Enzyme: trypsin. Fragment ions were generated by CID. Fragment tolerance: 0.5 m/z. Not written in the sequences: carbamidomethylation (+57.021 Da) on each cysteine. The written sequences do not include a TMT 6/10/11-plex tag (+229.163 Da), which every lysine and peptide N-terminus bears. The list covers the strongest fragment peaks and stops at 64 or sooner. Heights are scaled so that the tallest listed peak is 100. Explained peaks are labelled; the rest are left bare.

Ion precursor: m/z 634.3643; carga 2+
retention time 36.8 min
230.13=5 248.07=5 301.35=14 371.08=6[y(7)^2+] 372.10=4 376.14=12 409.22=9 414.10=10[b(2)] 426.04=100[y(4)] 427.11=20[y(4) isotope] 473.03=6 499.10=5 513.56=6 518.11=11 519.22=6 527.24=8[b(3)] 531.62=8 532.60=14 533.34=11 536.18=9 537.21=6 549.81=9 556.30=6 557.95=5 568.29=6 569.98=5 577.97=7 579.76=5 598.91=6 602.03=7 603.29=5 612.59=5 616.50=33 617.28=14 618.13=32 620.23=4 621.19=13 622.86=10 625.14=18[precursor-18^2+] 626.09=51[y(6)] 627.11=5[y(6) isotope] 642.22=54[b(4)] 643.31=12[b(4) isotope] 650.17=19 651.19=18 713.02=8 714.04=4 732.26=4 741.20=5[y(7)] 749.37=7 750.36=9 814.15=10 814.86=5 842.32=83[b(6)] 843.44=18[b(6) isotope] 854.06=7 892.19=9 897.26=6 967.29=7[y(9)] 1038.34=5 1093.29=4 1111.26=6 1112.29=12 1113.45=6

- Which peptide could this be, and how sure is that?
  AILDAEPGPR
Probability: 99%
Not ruled out: none

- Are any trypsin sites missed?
  It has none.